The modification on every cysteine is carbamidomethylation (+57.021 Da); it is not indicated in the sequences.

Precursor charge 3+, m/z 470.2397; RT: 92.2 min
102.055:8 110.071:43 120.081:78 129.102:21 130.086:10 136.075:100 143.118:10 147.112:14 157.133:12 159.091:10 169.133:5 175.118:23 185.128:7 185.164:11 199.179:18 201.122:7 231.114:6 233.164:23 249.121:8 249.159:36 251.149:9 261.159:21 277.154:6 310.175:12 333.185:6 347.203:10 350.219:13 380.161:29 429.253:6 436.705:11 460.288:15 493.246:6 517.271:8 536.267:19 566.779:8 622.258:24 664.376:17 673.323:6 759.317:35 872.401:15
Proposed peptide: YLFLIHCEGTR
ID confidence: firm
Mods: only the fixed ones
Elemental formula: C64H97N17O17S
Intensity explained: 66%
Protein match: 1-acyl-sn-glycerol-3-phosphate acyltransferase delta (Agpat4, Q8K4X7)
Precursor neutral mass: 1407.697 Da
Residues the ladder does not order: Y1-L2, C7-E8, G9-T10
Peaks accounted for:
102.055:8(immonium E) 110.071:43(immonium H) 120.081:78(immonium F) 129.102:21(none) 130.086:10(none) 136.075:100(immonium Y) 143.118:10(none) 147.112:14(none) 157.133:12(none) 159.091:10(none) 169.133:5(none) 175.118:23(y1+) 185.128:7(none) 185.164:11(none) 199.179:18(none) 201.122:7(none) 231.114:6(none) 233.164:23(internal LF-CO) 249.121:8(none) 249.159:36(a2+) 251.149:9(internal IH) 261.159:21(internal LF) 277.154:6(b2+) 310.175:12(none) 333.185:6(y3+) 347.203:10(none) 350.219:13(none) 380.161:29(y6++) 429.253:6(none) 436.705:11(y7++) 460.288:15(none) 493.246:6(y8++) 517.271:8(none) 536.267:19(none) 566.779:8(y9++) 622.258:24(y5+) 664.376:17(none) 673.323:6(none) 759.317:35(y6+) 872.401:15(y7+)

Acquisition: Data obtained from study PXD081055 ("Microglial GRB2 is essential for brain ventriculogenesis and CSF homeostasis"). Species of origin: Mus musculus. Recorded for this sample: material: whole brain; genotype: wild type (Grb2 fl/fl control). Enzymatic digestion was performed using trypsin. Mass spectrometer: Q Exactive Plus. Fragmentation method: HCD.